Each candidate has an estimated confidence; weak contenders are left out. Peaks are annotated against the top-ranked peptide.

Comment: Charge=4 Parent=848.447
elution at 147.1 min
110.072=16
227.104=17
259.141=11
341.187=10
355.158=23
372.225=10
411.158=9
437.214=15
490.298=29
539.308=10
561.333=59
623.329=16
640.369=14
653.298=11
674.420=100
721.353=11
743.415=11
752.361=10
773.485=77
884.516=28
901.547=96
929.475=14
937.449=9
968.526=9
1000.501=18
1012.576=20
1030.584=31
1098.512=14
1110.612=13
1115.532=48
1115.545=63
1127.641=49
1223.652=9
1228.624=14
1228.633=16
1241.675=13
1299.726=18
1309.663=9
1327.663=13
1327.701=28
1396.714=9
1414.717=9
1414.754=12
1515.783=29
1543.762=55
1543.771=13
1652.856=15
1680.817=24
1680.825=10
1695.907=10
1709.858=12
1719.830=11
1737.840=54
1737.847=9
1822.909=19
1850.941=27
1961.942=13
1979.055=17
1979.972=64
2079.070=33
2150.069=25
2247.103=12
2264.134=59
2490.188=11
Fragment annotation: 110.072 -> H immonium; 227.104 -> int. PE; 259.141 -> y2-NH3; 355.158 -> int. PEQ; 372.225 -> y3-NH3; 437.214 -> int. EHGI; 490.298 -> y4; 561.333 -> y5; 623.329 -> b5-NH3; 640.369 -> b5; 674.420 -> y6; 773.485 -> y7; 884.516 -> y8-NH3; 901.547 -> y8; 929.475 -> b8; 1000.501 -> b9; 1012.576 -> y9-H2O; 1030.584 -> y9; 1098.512 -> b10-NH3; 1110.612 -> y10-NH3; 1115.532 -> b10; 1127.641 -> y10; 1223.652 -> y11-H2O; 1228.624 -> b11; 1241.675 -> y11; 1309.663 -> b24++; 1327.701 -> b12; 1396.714 -> b13-H2O; 1414.717 -> b13; 1543.762 -> b14; 1680.825 -> b15; 1709.858 -> a16; 1719.830 -> b16-H2O; 1737.847 -> b16; 1850.941 -> b17; 1961.942 -> b18-H2O; 1979.972 -> b18; 2079.070 -> b19; 2150.069 -> b20; 2247.103 -> b21-NH3; 2264.134 -> b21; 2490.188 -> b23
Top candidate: (itraq4)-RGPGQMTGADIVSEHGIEVANPEQVIATLTR (firm)
PTMs: an iTRAQ 4-plex tag on the N-terminus
Formula: C141[13C]3H240N43[15N]O48S
Explained intensity: 75%
Precursor neutral mass: 3389.759 Da
Residues the ladder does not order: R1-Q5, M6-G8, T28-R31

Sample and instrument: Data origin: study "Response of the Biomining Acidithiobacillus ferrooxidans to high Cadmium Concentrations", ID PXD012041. The sample originates from Acidithiobacillus ferrooxidans ATCC 53993. Sample details: strain: ATCC 53993; material: cells; itraq mix: control (114), adapted to 100 mM CdSO4 (115), 60 min shock in 75 mM CdSO4 (116). Proteolysis: trypsin. MS/MS acquired on TripleTOF 5600.